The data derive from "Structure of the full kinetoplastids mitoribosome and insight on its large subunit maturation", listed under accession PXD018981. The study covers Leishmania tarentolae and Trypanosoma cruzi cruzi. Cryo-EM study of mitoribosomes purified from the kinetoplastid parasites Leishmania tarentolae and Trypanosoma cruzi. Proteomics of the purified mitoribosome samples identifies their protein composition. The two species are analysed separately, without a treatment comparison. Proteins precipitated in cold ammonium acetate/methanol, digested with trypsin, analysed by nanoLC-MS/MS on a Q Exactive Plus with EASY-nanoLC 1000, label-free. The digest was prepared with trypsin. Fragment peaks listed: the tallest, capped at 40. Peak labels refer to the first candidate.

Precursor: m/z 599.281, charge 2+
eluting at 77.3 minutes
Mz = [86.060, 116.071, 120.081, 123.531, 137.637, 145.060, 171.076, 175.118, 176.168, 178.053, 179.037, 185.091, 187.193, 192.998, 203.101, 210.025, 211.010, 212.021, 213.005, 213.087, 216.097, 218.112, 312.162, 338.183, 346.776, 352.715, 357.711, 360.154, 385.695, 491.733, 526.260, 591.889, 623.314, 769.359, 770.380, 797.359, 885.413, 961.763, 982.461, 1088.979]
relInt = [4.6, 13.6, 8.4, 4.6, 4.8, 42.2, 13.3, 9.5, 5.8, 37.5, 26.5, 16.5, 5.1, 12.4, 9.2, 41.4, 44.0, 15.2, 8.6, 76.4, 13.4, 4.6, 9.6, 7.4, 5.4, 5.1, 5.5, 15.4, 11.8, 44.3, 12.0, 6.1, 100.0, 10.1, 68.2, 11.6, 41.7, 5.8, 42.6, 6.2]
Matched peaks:
120.081 imm F
145.060 b2
175.118 y1
185.091 PS internal
213.087 PD internal
216.097 b3
312.162 y5(2+)
338.183 y2
360.154 PDF internal
385.695 y6(2+)
491.733 y8(2+)
526.260 y4
623.314 y5
770.380 y6
885.413 y7
982.461 y8
Putative peptide: SGAPDFPSTYR [almost certain]
Molecular formula: C53H76N14O18; Intensity explained: 63%; Cleavages seen: 8 of 10; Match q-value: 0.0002; Observed mass: 1196.547 Da; Order not shown by the fragments: S1-G2, S8-T9